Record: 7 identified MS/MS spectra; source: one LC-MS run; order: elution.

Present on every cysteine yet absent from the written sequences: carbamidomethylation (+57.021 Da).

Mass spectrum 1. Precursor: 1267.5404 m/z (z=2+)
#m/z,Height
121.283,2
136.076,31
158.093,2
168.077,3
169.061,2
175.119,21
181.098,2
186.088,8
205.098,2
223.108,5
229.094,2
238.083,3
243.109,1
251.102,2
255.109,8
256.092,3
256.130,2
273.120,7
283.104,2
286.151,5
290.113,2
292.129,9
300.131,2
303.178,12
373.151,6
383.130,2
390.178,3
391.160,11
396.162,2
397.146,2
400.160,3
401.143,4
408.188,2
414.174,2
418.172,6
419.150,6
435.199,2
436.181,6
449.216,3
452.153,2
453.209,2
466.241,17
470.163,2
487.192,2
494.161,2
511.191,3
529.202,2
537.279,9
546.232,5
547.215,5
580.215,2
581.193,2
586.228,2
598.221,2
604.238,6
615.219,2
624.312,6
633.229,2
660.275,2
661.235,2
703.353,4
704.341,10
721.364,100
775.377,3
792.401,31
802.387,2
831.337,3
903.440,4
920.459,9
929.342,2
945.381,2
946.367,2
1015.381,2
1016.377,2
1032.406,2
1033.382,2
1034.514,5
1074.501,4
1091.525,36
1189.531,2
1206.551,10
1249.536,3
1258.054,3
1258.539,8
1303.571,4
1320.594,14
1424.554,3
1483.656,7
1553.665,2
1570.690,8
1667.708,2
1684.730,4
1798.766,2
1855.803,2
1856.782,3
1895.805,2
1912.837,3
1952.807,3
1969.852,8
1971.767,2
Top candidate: QGSYQGGGNNSYNDGNQAPSAYQR selected as M+1
Estimated confidence: 99%
PTMs: none | Share of listed intensity explained: 82% | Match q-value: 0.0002 | Organism: Treponema denticola
Ion assignments: 721.364 is y6, 1091.525 is y10, 136.076 is Y immonium, 792.401 is y7, 175.119 is y1, 466.241 is y3, 1320.594 is y12, 303.178 is y2, 704.341 is y6-NH3, 1206.551 is y11, 292.129 is int(YQ), 920.459 is y8, 537.279 is y4, 255.109 is b3-H2O, 186.088 is b2, 1258.539 is precursor-NH3^2, 1969.852 is y19, 1570.690 is y14, 1483.656 is y13, 273.120 is b3, 624.312 is y5, 604.238 is b6-NH3, 418.172 is b4-H2O, 436.181 is b4, 286.151 is y2-NH3, 223.108 is int(SY-CO), 546.232 is b5-H2O, 547.215 is b5-NH3, 703.353 is y6-H2O, 903.440 is y8-NH3, 1074.501 is y10-NH3, 1684.730 is y15, 401.143 is int(NDGN), 1303.571 is y12-NH3, 168.077 is b2-H2O, 775.377 is y7-NH3, 449.216 is y3-NH3, 1424.554 is b14-H2O, 256.092 is b3-NH3, 831.337 is b9-H2O, 1952.807 is y19-NH3, 256.130 is int(APS), 158.093 is a2, 169.061 is b2-NH3, 946.367 is b10-NH3, 1855.803 is y17, 1798.766 is y16, 251.102 is int(SY), 229.094 is int(NN), 1189.531 is y11-NH3, 1553.665 is y14-NH3, 1667.708 is y15-NH3, 408.188 is a4, 300.131 is int(GNQ), 945.381 is b10-H2O, 660.275 is b7-H2O, 1895.805 is y18-NH3, 1032.406 is b11-H2O, 243.109 is int(NQ)

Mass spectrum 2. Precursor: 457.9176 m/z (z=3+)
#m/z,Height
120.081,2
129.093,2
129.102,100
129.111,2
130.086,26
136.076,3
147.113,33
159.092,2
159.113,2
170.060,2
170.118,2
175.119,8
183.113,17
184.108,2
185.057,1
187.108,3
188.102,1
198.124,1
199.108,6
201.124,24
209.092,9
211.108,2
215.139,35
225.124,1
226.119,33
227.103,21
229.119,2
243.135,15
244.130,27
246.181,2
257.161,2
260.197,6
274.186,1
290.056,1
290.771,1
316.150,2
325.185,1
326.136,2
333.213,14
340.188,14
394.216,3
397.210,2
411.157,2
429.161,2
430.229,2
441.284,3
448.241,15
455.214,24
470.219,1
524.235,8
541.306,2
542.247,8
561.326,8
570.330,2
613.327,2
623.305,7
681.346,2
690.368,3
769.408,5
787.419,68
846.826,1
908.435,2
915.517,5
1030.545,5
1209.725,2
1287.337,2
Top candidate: IEVDKPEIDSVK
Estimated confidence: 99%
PTMs: none | Share of listed intensity explained: 63% | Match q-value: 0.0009 | Organism: Treponema denticola
Ion assignments: 129.102 is y1-H2O, 787.419 is y7, 215.139 is a2, 147.113 is y1, 130.086 is y1-NH3, 455.214 is int(PEID), 243.135 is b2, 448.241 is y4, 333.213 is y3, 340.188 is int(PEI), 542.247 is int(PEIDS), 561.326 is y5, 915.517 is y8, 769.408 is y7-H2O, 1030.545 is y9, 690.368 is y6, 394.216 is y7^2, 430.229 is y4-H2O, 246.181 is y2, 316.150 is int(IDS), 397.210 is b7-H2O^2, 225.124 is b2-H2O

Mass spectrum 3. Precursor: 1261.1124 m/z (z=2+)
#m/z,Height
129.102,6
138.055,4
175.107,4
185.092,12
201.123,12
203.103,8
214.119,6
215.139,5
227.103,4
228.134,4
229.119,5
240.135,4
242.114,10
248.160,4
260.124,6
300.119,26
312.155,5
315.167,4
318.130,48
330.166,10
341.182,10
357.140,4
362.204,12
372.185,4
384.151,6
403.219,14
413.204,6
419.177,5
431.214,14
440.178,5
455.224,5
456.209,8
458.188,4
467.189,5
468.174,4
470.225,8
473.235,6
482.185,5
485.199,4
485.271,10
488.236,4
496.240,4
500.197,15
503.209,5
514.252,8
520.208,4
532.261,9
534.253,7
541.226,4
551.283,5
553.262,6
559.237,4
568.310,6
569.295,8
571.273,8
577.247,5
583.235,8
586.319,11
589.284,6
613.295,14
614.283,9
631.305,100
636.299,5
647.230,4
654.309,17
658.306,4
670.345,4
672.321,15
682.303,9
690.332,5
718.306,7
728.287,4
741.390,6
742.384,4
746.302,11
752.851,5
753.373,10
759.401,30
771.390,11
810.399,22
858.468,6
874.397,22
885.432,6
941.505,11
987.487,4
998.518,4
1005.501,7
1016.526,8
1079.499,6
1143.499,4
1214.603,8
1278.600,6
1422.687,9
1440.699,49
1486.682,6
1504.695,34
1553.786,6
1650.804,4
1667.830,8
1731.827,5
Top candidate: TTDITGTVNLPEGTDM[Oxidation]VKPGDNTK selected as M+1
Estimated confidence: 99%
PTMs: oxidation on M16 | Share of listed intensity explained: 68% | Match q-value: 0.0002 | Organism: Treponema denticola
Ion assignments: 631.305 is y6, 1440.699 is y14-CH4SO, 318.130 is b3, 1504.695 is y14, 759.401 is y7, 300.119 is b3-H2O, 500.197 is int(PEGTD), 672.321 is b7-H2O, 613.295 is y6-H2O, 403.219 is a4, 431.214 is b4, 362.204 is y3, 201.123 is int(TV), 185.092 is b2-H2O, 941.505 is y9-CH4SO, 771.390 is b8-H2O, 330.166 is int(TDI), 242.114 is int(TGT-H2O), 532.261 is b5, 614.283 is y6-NH3, 1214.603 is y12-CH4SO, 1667.830 is y16-CH4SO, 571.273 is b6-H2O, 1016.526 is b10, 203.103 is b2, 514.252 is b5-H2O, 1005.501 is y9, 534.253 is y5, 741.390 is y7-H2O, 1486.682 is y14-H2O, 413.204 is b4-H2O, 214.119 is int(VN), 1553.786 is y15-CH4SO, 885.432 is b9-H2O, 858.468 is y8, 1278.600 is y12, 384.151 is int(PGDN), 260.124 is int(TGT), 129.102 is y1-H2O, 589.284 is b6, 690.332 is b7, 1731.827 is y16, 752.851 is y14^2, 229.119 is int(DI), 312.155 is int(TDI-H2O), 215.139 is int(IT), 228.134 is int(NL), 315.167 is int(TVN), 372.185 is int(GTVN), 485.199 is int(PGDNT), 175.107 is a2, 647.230 is int(PEGTDM[Oxidation]), 227.103 is int(PE), 987.487 is y9-H2O, 998.518 is b10-H2O, 248.160 is y2

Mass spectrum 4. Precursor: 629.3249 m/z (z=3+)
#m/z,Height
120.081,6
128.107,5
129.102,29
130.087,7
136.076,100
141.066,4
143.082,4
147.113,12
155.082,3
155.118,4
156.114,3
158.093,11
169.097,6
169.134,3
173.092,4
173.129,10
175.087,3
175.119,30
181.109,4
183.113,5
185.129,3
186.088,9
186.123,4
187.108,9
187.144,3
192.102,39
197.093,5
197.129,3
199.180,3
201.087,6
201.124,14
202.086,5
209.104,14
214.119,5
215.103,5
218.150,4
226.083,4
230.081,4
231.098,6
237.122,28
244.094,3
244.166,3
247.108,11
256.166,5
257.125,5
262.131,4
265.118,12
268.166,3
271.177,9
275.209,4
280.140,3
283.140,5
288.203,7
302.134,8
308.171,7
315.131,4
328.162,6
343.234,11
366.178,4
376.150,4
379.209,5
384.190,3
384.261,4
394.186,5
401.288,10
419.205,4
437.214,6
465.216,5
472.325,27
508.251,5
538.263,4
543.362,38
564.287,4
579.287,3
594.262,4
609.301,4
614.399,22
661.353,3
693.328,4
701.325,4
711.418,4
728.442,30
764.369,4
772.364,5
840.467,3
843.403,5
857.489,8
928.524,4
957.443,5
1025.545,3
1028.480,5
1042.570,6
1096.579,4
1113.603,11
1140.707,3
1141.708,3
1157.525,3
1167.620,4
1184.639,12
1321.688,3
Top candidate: YTEAVHAANAENAAALLR selected as M+1
Estimated confidence: 99%
PTMs: none | Share of listed intensity explained: 66% | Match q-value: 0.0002 | Organism: Treponema denticola
Ion assignments: 136.076 is Y immonium, 543.362 is y5, 728.442 is y7, 175.119 is y1, 237.122 is a2, 472.325 is y4, 614.399 is y6, 209.104 is int(HA), 1184.639 is y12, 265.118 is b2, 247.108 is b2-H2O, 1113.603 is y11, 158.093 is y1-NH3, 401.288 is y3, 271.177 is y2-NH3, 186.088 is int(AN), 857.489 is y8, 302.134 is int(TEA), 288.203 is y2, 308.171 is int(AVH), 201.087 is int(EA), 231.098 is int(TE), 1042.570 is y10, 328.162 is int(AANA), 437.214 is int(EAVH), 394.186 is int(HAAN), 772.364 is b7, 1028.480 is b10, 957.443 is b9, 214.119 is int(AAA), 257.125 is int(AAN), 256.166 is int(AAL), 843.403 is b8, 379.209 is int(AVHA), 701.325 is b6, 315.131 is int(NAE), 1167.620 is y12-NH3, 143.082 is int(AA), 711.418 is y7-NH3, 1096.579 is y11-NH3, 181.109 is int(HA-CO), 173.092 is int(EA-CO), 226.083 is int(EN-H2O), 928.524 is y9, 376.150 is b3-H2O, 384.261 is y3-NH3, 1025.545 is y10-NH3, 244.094 is int(EN), 661.353 is y13^2, 185.129 is int(AL), 280.140 is int(HAA), 1321.688 is y13, 1157.525 is b11

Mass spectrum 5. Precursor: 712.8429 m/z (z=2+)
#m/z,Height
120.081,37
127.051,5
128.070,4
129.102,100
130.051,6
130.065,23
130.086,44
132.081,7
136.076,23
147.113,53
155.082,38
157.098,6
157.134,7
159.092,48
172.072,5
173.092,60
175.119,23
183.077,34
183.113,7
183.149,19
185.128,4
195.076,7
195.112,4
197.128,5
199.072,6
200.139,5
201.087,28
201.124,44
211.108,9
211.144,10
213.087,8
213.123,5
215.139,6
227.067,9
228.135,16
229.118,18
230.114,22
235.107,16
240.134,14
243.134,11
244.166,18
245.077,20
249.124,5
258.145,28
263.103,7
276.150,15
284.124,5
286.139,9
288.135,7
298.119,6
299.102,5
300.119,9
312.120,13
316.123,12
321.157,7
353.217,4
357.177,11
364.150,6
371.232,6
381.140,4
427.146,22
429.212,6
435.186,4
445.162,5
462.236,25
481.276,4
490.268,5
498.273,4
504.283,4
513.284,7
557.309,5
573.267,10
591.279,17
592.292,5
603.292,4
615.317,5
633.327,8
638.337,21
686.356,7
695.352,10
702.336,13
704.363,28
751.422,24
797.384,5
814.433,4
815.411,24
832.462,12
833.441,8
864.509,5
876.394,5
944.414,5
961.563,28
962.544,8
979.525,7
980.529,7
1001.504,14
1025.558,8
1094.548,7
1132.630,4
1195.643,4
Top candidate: EAEDFKLEWEK selected as M+1
Estimated confidence: 99%
PTMs: none | Share of listed intensity explained: 45% | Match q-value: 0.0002 | Organism: Treponema denticola
Ion assignments: 129.102 is y1-H2O, 173.092 is a2, 147.113 is y1, 159.092 is W immonium, 130.086 is y1-NH3, 120.081 is F immonium, 183.077 is b2-H2O, 258.145 is y2-H2O, 704.363 is y5, 201.087 is b2, 462.236 is y3, 427.146 is b4-H2O, 591.279 is y4, 312.120 is b3-H2O, 832.462 is y6, 573.267 is y4-H2O, 686.356 is y5-H2O, 1094.548 is y8, 980.529 is y7+i, 979.525 is y7, 429.212 is int(LEW), 371.232 is int(KLE), 445.162 is b4, 557.309 is int(KLEW), 490.268 is y7^2, 504.283 is int(DFKL), 353.217 is int(KLE-H2O), 603.292 is y9-H2O^2

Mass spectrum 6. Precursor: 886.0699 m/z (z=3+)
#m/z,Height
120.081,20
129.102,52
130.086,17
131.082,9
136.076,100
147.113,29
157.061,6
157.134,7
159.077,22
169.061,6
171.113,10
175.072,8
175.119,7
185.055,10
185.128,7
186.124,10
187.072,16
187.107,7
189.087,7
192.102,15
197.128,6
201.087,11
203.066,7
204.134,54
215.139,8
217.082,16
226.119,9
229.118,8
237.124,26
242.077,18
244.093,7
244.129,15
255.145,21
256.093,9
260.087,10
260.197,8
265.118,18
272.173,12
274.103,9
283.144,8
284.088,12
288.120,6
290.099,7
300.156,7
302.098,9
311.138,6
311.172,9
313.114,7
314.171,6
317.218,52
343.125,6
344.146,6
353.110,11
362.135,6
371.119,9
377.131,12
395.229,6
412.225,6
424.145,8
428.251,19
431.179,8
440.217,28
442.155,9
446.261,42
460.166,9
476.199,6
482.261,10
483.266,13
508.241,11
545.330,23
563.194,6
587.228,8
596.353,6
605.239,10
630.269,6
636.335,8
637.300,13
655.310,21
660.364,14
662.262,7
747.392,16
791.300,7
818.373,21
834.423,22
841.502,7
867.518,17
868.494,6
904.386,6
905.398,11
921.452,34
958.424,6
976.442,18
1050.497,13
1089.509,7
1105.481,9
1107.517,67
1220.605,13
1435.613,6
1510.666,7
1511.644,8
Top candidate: YTDKFYSAEGDSALGESSSDVELGK selected as M+1
Estimated confidence: 99%
PTMs: none | Share of listed intensity explained: 76% | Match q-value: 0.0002 | Organism: Treponema denticola
Ion assignments: 136.076 is Y immonium, 1107.517 is y11, 204.134 is y2, 129.102 is y1-H2O, 317.218 is y3, 446.261 is y4, 921.452 is y9, 147.113 is y1, 237.124 is a2, 545.330 is y5, 834.423 is y8, 159.077 is int(SA), 655.310 is b5, 818.373 is b6, 120.081 is F immonium, 428.251 is y4-H2O, 242.077 is int(GDS-H2O), 265.118 is b2, 976.442 is b8, 130.086 is y1-NH3, 187.072 is int(EG), 217.082 is int(TD), 747.392 is y7, 244.129 is int(DK), 660.364 is y6, 1220.605 is y12, 1050.497 is y10, 637.300 is b5-H2O, 284.088 is int(EGD-H2O), 377.131 is int(SSSD), 508.241 is b4, 905.398 is b7, 201.087 is int(AE), 260.087 is int(GDS), 186.124 is y2-H2O, 171.113 is int(LG), 185.055 is int(DS-H2O), 1105.481 is b9, 274.103 is int(DSA), 256.093 is int(DSA-H2O), 302.098 is int(EGD), 131.082 is int(SA-CO), 229.118 is int(VE), 283.144 is int(FY-CO), 175.072 is int(SS), 431.179 is int(SDVE), 185.128 is int(AL), 187.107 is y2-NH3, 1089.509 is y11-H2O, 189.087 is int(TD-CO), 203.066 is int(DS), 300.156 is int(LGE), 290.099 is int(SSD), 157.134 is int(AL-CO), 157.061 is int(SS-H2O), 344.146 is int(DVE), 1435.613 is b13, 362.135 is b3-H2O, 311.138 is int(FY), 169.061 is int(EG-H2O), 288.120 is int(SAE), 958.424 is b8-H2O, 630.269 is b11-H2O^2

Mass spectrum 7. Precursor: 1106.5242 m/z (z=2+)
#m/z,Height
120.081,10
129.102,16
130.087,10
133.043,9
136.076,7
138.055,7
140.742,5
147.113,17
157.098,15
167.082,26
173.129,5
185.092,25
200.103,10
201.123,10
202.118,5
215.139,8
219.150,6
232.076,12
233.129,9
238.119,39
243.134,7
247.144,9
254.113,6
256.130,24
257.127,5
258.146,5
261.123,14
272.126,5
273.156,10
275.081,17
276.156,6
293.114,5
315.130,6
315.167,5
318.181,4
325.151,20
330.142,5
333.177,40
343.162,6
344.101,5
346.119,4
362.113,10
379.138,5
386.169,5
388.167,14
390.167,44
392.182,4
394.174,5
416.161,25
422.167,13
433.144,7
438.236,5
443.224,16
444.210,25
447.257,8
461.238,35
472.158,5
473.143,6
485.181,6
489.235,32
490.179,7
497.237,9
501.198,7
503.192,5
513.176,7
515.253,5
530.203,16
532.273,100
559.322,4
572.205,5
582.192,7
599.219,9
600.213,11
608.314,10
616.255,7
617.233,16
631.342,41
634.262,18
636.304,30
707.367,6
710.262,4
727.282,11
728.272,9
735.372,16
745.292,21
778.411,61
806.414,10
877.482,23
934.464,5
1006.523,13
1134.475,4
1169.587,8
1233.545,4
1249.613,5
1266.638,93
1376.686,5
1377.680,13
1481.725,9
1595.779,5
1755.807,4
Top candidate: LSPSACNSQPYEVFVAQGEK selected as M+1
Estimated confidence: 99%
PTMs: only the fixed ones | Share of listed intensity explained: 77% | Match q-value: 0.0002 | Organism: Treponema denticola
Ion assignments: 532.273 is y5, 1266.638 is y11, 778.411 is y7, 390.167 is int(PYE), 631.342 is y6, 333.177 is y3, 238.119 is int(PSA-H2O), 461.238 is y4, 489.235 is int(PYEV), 636.304 is int(PYEVF), 167.082 is int(SP-H2O), 444.210 is y4-NH3, 416.161 is int(PSAC), 185.092 is int(SP), 256.130 is int(PSA), 877.482 is y8, 147.113 is y1, 275.081 is int(CN), 530.203 is int(PSACN), 617.233 is int(PSACNS), 735.372 is int(PYEVFV), 129.102 is y1-H2O, 443.224 is y4-H2O, 157.098 is int(SP-CO), 261.123 is int(PY), 1377.680 is y12-NH3, 1006.523 is y9, 232.076 is int(AC), 362.113 is int(CNS), 130.087 is y1-NH3, 201.123 is b2, 200.103 is int(AQ), 120.081 is F immonium, 133.043 is C(cam) immonium, 233.129 is int(PY-CO), 247.144 is int(VF), 1481.725 is y13, 1169.587 is y10, 136.076 is Y immonium, 343.162 is int(SPSA), 219.150 is int(VF-CO), 254.113 is int(SPS-H2O), 276.156 is y2, 315.130 is int(QGE), 272.126 is int(SPS), 173.129 is a2, 1595.779 is y14, 386.169 is int(AQGE), 1249.613 is y11-NH3, 344.101 is int(CNS-H2O), 258.146 is y2-H2O, 293.114 is int(YE), 438.236 is b5-H2O, 315.167 is y3-H2O, 330.142 is int(NSQ), 257.127 is int(AQG), 1376.686 is y12-H2O, 1755.807 is y15, 318.181 is int(FVA), 392.182 is int(YEV), 346.119 is int(ACN)

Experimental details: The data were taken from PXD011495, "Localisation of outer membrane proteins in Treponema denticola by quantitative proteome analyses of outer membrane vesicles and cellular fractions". Organism: Treponema denticola ATCC 35405. Sample conditions: strain: ATCC 35405. enzyme=trypsin. Fragmentation was carried out by HCD, with Q Exactive as the instrument.